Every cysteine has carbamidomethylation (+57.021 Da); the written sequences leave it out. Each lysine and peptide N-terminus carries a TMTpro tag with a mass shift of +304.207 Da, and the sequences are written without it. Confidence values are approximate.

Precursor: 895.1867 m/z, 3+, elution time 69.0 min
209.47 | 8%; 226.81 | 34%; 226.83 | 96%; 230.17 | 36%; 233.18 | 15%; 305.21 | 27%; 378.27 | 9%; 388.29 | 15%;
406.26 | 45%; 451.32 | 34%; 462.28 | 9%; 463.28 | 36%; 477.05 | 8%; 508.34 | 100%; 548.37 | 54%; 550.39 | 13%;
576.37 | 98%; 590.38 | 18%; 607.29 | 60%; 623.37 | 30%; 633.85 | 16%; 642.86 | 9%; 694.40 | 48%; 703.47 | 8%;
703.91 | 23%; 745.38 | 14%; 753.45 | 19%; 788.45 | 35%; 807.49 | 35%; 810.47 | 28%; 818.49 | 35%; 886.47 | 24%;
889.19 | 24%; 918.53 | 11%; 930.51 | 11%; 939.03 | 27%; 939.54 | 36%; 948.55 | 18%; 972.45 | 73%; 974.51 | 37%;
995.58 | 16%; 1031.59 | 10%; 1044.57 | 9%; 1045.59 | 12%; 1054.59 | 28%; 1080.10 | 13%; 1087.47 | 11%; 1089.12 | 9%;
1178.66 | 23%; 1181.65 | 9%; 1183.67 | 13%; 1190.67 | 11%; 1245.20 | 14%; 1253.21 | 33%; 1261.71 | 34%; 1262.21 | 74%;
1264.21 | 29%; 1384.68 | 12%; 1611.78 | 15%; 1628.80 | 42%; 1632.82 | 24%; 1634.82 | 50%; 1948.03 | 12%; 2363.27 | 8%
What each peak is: none
Proposed sequence: not identified
Measured neutral mass: 2682.538 Da

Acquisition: Proteins were subjected to digestion with trypsin. Run on Orbitrap Fusion Lumos.